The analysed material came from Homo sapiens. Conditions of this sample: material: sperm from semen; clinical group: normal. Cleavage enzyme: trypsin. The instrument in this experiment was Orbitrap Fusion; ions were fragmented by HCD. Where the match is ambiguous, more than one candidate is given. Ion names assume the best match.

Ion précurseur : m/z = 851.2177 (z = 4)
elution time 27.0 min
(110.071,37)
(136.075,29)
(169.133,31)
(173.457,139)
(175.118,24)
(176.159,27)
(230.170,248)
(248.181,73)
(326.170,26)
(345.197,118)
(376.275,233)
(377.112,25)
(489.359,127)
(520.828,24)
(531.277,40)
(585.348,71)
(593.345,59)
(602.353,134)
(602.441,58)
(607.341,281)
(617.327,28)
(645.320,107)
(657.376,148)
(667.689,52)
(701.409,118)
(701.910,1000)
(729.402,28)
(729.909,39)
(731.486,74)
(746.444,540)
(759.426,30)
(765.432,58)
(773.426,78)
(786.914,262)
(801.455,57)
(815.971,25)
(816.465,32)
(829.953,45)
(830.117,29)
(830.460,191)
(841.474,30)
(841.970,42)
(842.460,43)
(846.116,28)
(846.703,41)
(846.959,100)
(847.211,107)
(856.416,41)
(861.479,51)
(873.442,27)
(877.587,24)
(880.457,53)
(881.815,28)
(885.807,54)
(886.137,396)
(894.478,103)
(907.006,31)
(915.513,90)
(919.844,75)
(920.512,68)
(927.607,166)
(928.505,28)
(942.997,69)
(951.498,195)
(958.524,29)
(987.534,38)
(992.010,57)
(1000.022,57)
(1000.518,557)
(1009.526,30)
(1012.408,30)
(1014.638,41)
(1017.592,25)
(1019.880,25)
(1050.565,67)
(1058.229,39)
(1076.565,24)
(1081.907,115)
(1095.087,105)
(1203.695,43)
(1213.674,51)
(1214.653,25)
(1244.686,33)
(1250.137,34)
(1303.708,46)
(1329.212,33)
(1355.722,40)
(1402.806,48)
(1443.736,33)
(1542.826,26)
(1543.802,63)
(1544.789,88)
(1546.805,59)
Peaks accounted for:
y1 +K(tmt) 376.275
y2 +L 489.359
y4 +PC(cam) 746.444
y8 1402.806
y8++ 701.910
y9++ +D 759.426
y10++ +L 815.971
y12++ +QA 915.513
y15++ +PFD 1095.087
y18+++ +PNK(tmt) 919.844
y20+++ +WN 1019.880
b1 +(tmt)-N(deam) 345.197
b2 +W 531.277
b3 +N 645.320
b5 +PN 856.416
b6 +K(tmt) 1213.674
b6++ 607.341
b8++ +PF 729.402
b9++ +D 786.914
b12++ +QAL 942.997
b13++ +D 1000.518
b17+++ 886.137
b20+++ +PC(cam)L 1009.526
y12-NH3++ 907.006
b13-NH3++ 992.010
a3 617.327
prec-NH3++++ 846.959
int LDP 326.170
int DPSK(tmt) 657.376
int PNK(tmt)PFD 928.505
intact tag 230.170
b8++ isotope 729.909
y10++ isotope 816.465
prec-NH3++++ isotope 847.211
Ranking:
  (tmt)-N(deam)WNPNK(tmt)PFDQALDPSK(tmt)DPC(cam)LK(tmt) (near certain, 99%)
Formula: C142[13C]16H245N33[15N]4O43S | Calculated mass: 3400.8261 Da | Mass error: +4.6 ppm | Share of listed intensity explained: 60% | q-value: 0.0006 | Protein's organism: Homo sapiens | Residues whose order the peaks leave open: P4-N5, P7-F8, Q10-A11, P14-D17, P18-C19